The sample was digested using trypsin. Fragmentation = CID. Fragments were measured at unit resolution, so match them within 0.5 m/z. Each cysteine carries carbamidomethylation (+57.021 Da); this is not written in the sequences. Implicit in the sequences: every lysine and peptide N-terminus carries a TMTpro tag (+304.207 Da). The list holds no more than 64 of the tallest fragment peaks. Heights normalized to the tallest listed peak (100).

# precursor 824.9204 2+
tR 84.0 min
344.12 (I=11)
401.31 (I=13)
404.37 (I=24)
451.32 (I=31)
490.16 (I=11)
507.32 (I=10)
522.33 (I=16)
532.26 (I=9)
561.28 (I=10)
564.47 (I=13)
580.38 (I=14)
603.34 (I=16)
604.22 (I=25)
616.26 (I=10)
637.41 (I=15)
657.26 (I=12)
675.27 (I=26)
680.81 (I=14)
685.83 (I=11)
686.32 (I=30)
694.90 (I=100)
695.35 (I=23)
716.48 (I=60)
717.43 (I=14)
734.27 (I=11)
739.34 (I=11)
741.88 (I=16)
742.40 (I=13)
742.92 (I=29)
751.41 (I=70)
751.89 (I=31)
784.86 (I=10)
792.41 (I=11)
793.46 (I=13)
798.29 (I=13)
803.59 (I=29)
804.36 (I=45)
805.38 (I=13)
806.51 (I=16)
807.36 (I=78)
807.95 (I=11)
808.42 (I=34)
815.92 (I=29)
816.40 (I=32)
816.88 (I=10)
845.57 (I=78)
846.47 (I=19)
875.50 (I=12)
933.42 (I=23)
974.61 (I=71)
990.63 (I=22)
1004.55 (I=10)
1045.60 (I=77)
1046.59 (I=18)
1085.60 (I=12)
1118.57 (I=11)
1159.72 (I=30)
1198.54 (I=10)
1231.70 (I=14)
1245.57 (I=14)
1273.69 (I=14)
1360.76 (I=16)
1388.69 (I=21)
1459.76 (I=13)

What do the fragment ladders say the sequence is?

Precursor at m/z 824.9204 and 2+, hence neutral mass 1647.826 Da.

y-ion ladder, read starting at the C-terminus, from H2O plus a proton (19.018):
y? 490.16: +471.14 = a gap, not read here
y? 604.22: +114.06 = N
y? 675.27: +71.05 = A
y? 804.36: +129.09 = E
y? 933.42: +129.06 = E
y? 1245.57: +312.15 = tentatively R + R
Beyond the last y ion, up to the whole peptide (MH+): 403.26 = V with the terminal +304.21

Take a proton (1.007) as the start and read the b series from the N-terminus:
b1 404.37: +403.36 = V with the terminal +304.21
b2 532.26: +127.89 = Q
b3 603.34: +71.08 = A
b4 716.48: +113.14 = L/I
b5 845.57: +129.09 = E
b6 974.61: +129.04 = E
b7 1045.60: +70.99 = A
b8 1159.72: +114.12 = N
b9 1273.69: +113.97 = N
b10 1388.69: +115.00 = D
MH+ less water exceeds the last b ion by 242.13, corresponding to a mass that would fit E + L/I, or N + Q

Combined: VQALEEANND(242.13 Da). These steps give only the mass of each gap. Each L may be isoleucine.

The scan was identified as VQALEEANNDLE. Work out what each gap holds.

Gap 242.13 -> LE (242.127)
Calculated mass 1647.828 Da; observed 1647.826 Da.

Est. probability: 0.99
Assigned peaks:
- 404.37: b1
- 490.16: y4
- 532.26: b2
- 603.34: b3
- 604.22: y5
- 675.27: y6
- 716.48: b4
- 717.43: b4 iso1
- 804.36: y7
- 805.38: y7 iso1
- 816.40: p-H2O^2+
- 845.57: b5
- 846.47: b5 iso1
- 933.42: y8
- 974.61: b6
- 1045.60: b7
- 1159.72: b8
- 1245.57: y11
- 1273.69: b9
- 1360.76: a10
- 1388.69: b10